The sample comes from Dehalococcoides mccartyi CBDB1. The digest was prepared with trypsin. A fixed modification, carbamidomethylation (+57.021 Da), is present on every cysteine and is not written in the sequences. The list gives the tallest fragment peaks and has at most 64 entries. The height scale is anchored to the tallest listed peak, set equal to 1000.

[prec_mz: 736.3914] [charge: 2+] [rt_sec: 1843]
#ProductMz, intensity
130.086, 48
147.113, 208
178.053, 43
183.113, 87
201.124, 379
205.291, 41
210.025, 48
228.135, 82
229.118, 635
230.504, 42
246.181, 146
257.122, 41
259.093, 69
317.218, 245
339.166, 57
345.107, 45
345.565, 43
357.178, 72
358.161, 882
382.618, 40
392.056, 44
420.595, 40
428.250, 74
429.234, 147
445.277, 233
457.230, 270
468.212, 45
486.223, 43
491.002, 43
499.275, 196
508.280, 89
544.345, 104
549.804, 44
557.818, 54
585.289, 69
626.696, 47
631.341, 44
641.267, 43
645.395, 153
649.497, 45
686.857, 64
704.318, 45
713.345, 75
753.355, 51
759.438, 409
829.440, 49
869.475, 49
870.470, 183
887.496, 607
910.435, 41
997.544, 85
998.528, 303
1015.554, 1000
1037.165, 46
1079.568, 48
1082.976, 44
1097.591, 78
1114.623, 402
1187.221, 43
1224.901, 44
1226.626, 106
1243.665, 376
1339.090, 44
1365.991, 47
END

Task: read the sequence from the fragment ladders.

The uncharged mass of the precursor at m/z 736.3914 (2+) is 1470.768 Da.

Reading from the C-terminal end, the y series starts at water plus a proton (19.018):
y1 147.113: +128.095 = K
y2 246.181: +99.068 = V
y3 317.218: +71.037 = A
y4 445.277: +128.059 = Q
y5 544.345: +99.068 = V
y6 645.395: +101.050 = T
y7 759.438: +114.043 = N
y8 887.496: +128.058 = Q
y9 1015.554: +128.058 = Q
y10 1114.623: +99.069 = V
y11 1243.665: +129.042 = E
From: last y ion; to: whole peptide (MH+); difference: 228.11 = a gap that could be D + L/I, or E + V, or M + P

b-ion series, N-terminus onward, starting at 1.007 (a proton):
b2 229.118: +228.111 = a gap that could be D + L/I, or E + V, or M + P
b3 358.161: +129.043 = E
b4 457.230: +99.069 = V
b5 585.289: +128.059 = Q
b6 713.345: +128.056 = Q

Combined: [228.111]EVQQNTVQAVK. These steps give only the mass of each gap.

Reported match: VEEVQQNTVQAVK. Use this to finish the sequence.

VE weighs 228.111, for the gap of 228.111.
Whole peptide: calculated 1470.768 Da, measured 1470.768.

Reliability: almost certain, 99%
Interpreted peaks: {"1015.554": "y9", "358.161": "b3", "229.118": "b2", "887.496": "y8", "759.438": "y7", "1114.623": "y10", "201.124": "a2", "1243.665": "y11", "998.528": "y9-NH3", "457.230": "b4", "317.218": "y3", "445.277": "y4", "147.113": "y1", "499.275": "y9-H2O++", "870.470": "y8-NH3", "645.395": "y6", "429.234": "a4", "246.181": "y2", "544.345": "y5", "508.280": "y9++", "997.544": "y9-H2O", "228.135": "int(VQ)", "1097.591": "y10-NH3", "713.345": "b6", "428.250": "y4-NH3", "357.178": "int(EVQ)", "585.289": "b5", "259.093": "int(EE)", "686.857": "y12++", "339.166": "int(EVQ-H2O)", "557.818": "y10++", "130.086": "y1-NH3", "486.223": "int(EEVQ)", "910.435": "b8-H2O", "257.122": "int(QQ)"}